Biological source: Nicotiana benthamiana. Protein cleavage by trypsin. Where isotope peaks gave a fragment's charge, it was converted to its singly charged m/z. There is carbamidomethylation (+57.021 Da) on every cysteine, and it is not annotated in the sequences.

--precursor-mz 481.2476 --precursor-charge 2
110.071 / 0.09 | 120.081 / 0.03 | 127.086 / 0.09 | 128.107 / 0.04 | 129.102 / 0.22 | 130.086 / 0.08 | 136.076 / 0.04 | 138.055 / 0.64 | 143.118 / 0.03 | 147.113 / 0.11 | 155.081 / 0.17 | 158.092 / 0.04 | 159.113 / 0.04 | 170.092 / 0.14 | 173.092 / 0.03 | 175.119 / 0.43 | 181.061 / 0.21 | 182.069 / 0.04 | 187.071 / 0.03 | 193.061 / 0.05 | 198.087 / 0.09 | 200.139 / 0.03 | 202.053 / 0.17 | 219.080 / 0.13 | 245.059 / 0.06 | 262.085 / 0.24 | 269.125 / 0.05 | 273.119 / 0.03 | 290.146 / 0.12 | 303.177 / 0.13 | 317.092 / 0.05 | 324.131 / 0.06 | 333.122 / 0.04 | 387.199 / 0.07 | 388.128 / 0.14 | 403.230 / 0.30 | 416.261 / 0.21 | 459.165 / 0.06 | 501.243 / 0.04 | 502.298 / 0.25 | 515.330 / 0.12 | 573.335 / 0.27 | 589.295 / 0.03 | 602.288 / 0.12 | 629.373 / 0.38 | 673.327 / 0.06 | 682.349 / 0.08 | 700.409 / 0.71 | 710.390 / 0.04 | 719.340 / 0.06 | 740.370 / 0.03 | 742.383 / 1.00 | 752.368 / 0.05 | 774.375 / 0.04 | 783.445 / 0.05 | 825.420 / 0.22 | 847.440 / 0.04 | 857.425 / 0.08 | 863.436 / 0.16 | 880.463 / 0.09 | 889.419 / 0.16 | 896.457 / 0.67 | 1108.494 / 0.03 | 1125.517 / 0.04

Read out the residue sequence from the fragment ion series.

Precursor at m/z 481.2476 and 2+, hence neutral mass 960.481 Da.

y series from the C-terminal end, starting value H2O + H+ (19.018):
y1 175.119: +156.101 = R
y2 303.177: +128.058 = Q
y3 416.261: +113.084 = L/I
y4 515.330: +99.069 = V
y5 629.373: +114.043 = N
y6 700.409: +71.036 = A
y7 847.440: +147.031 = M(+15.99)
Subtracting the last y ion from MH+: 114.05 = N

Starting from a proton (1.007), the b series reads from the N-terminus:
b2 262.085: +261.078 = a gap (could be C(+57.02) + T, or M(+15.99) + N, in either order)
b3 333.122: +71.037 = A

Matched peptide: NM[Oxidation]ANVIQR. Calculated mass: 960.481 Da. The ladders do not distinguish L from I.

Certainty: confident
Peak identities: y6 at 700.409 | y1 at 175.119 | y5 at 629.373 | b2 at 262.085 | y3 at 416.261 | y2 at 303.177 | y4 at 515.330 | b2-CH4SO at 198.087 | b2-NH3 at 245.059 | b3-CH4SO at 269.125 | y7-CH4SO at 783.445 | b3 at 333.122 | y7 at 847.440 | y1-NH3 at 158.092